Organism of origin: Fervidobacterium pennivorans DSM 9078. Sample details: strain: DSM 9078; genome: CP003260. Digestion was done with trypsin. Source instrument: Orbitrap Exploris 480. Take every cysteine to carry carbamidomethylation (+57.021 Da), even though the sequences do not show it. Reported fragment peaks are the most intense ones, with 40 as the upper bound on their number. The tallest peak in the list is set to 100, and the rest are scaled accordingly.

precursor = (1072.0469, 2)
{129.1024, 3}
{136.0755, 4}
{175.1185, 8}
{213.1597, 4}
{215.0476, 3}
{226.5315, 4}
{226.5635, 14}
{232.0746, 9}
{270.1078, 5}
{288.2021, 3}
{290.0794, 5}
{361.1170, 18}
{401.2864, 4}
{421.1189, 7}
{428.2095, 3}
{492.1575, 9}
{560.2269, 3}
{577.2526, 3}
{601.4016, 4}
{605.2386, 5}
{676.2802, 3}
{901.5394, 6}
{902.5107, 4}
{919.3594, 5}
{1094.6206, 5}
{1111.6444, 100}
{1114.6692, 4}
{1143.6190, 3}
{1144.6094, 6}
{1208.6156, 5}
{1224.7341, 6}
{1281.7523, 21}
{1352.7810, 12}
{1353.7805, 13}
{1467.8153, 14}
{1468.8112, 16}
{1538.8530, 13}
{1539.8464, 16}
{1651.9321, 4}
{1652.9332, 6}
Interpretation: ACEMLADAGIPLGNQ(+0.98)TVLLR
Probability: 55%
Runners-up: ACEMLADAGIPLGN(+0.98)QTVLLR, 40%
Localization is not certain.
From protein: L-lysine 2,3-aminomutase (Ferpe_0541, H9UAY6)
Location: 246-265
Observed mass: 2142.079 Da
Interpreted peaks (best match):
y1	175.1185
internal VL	213.1597
b2	232.0746
y2	288.2021
internal CE	290.0794
b3	361.1170
y3	401.2864
internal CEM	421.1189
b4	492.1575
y5	601.4016
b5	605.2386
b6	676.2802
b9	919.3594
y10-17	1094.6206
y10	1111.6444
y11	1224.7341
y12	1281.7523
y13	1352.7810
y13 M+1	1353.7805
y14	1467.8153
y14 M+1	1468.8112
y15	1538.8530
y15 M+1	1539.8464
y16	1651.9321
y16 M+1	1652.9332